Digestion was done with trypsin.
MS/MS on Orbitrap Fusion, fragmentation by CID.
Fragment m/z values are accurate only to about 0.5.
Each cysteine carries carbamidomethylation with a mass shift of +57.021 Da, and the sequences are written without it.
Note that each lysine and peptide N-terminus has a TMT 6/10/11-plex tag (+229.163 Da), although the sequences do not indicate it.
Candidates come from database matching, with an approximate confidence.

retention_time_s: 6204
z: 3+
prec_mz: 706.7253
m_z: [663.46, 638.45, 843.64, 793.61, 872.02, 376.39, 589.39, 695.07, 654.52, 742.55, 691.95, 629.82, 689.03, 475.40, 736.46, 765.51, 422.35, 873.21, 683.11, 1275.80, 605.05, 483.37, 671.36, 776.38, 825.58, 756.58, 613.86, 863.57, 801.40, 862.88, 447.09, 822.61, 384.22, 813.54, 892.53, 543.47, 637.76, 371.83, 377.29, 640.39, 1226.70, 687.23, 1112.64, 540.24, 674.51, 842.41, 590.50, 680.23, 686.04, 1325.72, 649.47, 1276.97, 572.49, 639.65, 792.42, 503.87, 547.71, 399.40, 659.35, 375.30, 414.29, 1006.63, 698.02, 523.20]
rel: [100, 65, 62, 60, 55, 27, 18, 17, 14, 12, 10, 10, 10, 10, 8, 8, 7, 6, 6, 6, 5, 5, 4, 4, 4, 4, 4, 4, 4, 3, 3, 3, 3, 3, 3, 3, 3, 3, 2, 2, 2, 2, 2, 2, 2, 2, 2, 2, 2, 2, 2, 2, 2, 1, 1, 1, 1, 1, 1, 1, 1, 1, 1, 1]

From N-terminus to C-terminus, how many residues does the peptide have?
The peptide is 16 residues long.

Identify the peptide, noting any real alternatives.
  ALEQATPGDNVGFNVK [high]

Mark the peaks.
y(1) = 376.39, y(1) M+1 = 377.29, y(6)++ = 447.09, y(2) = 475.40, b(3) = 543.47, y(3) = 589.39, y(3) M+1 = 590.50, b(10)-H2O++ = 605.05, b(10)++ = 613.86, y(10)-H2O++ or y(10)-NH3++ = 629.82, y(10)++ = 638.45, b(11)-H2O++ or b(4)-NH3 = 654.52, b(11)++ = 663.46, b(4) = 671.36, b(12)-H2O++ = 683.11, y(11)++ = 689.03, b(12)++ = 691.95, y(4) = 736.46, b(5) = 742.55, b(13)-H2O++ = 756.58, b(13)++ = 765.51, y(5) = 793.61, b(14)-H2O++ = 813.54, b(14)++ = 822.61, b(6)-H2O = 825.58, b(6) = 843.64, b(15)++ = 872.02, y(6) = 892.53, b(9) = 1112.64, b(10) = 1226.70, y(10) = 1275.80, y(10) M+1 = 1276.97

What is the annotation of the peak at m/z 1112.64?
m/z 1112.64 is labelled b(9), which refers to the first 9 residues (ALEQATPGD), charge 1+.